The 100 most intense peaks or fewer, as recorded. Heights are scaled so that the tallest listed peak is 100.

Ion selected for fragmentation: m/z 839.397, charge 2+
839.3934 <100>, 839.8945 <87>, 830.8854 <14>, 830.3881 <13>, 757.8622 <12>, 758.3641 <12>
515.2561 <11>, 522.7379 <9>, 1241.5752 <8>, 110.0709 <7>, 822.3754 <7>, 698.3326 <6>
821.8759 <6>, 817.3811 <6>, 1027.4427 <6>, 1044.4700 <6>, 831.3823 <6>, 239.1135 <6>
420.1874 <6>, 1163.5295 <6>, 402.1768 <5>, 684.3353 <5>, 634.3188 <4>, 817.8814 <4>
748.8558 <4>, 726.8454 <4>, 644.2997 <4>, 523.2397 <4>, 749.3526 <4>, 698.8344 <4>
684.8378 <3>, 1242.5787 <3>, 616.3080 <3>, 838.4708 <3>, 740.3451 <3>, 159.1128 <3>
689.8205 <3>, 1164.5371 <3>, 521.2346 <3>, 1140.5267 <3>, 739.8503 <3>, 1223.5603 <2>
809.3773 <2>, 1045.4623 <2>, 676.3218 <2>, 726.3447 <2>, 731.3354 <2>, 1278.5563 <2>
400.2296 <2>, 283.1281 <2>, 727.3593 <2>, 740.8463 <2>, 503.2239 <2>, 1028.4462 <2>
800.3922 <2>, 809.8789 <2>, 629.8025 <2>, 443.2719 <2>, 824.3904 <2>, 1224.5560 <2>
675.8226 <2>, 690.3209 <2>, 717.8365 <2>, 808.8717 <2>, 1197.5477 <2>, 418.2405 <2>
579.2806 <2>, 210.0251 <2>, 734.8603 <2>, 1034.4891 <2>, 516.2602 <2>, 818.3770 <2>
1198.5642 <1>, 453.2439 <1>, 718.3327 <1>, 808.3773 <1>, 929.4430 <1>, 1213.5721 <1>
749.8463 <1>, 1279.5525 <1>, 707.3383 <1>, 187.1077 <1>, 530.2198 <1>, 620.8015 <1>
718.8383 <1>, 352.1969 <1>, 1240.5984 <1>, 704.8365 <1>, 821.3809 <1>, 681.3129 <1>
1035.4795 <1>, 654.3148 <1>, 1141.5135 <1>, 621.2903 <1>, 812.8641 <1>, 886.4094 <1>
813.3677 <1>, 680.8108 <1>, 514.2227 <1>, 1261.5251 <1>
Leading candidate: SVGRDEREDITHTY
Match confidence: 0.99
Elemental formula: C69H108N22O27 | Calculated mass: 1676.7754 Da | Matched intensity: 78% | Bonds covered: 12 of 13 | Species: Homo sapiens | Measured neutral mass: 1676.779 Da
Fragment ions:
  283.13 y2
  420.19 y3
  521.23 y4
  634.32 y5
  1034.49 y8
  1163.53 y9
  1278.56 y10
  717.84 y11++
  187.11 b2
  400.23 b4
  515.26 b5
  644.30 b6
  800.39 b7
  929.44 b8
  1044.47 b9
  522.74 b9++
  579.28 b10++
  629.80 b11++
  698.33 b12++
  748.86 b13++
  402.18 y3-H2O
  503.22 y4-H2O
  616.31 y5-H2O
  731.34 y6-H2O
  1261.53 y10-NH3
  1027.44 b9-NH3
  514.22 b9-NH3++
  1140.53 b10-NH3
  1240.60 b11-H2O
  1241.58 b11-NH3
  620.80 b11-H2O++
  621.29 b11-NH3++
  689.82 b12-NH3++
  739.85 b13-H2O++
  740.35 b13-NH3++
  159.11 a2
  830.39 p-H2O++
  839.39 p++
  239.11 int(TH)
  352.20 int(ITH)
  453.24 int(ITHT)
  530.22 int(DERE)
  110.07 imm. H
  516.26 b5 13C
  523.24 b9++ 13C
  690.32 b12-NH3++ 13C
  698.83 b12++ 13C
  718.33 y11++ 13C
  718.84 y11++ 13C2
  740.85 b13-NH3++ 13C
  749.35 b13++ 13C
  830.89 p-H2O++ 13C
  831.38 p-H2O++ 13C2
  839.89 p++ 13C
  1028.45 b9-NH3 13C
  1164.54 y9 13C
  1242.58 b11-NH3 13C
  1279.55 y10 13C

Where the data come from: Sample origin: Homo sapiens. Dissociation method: HCD.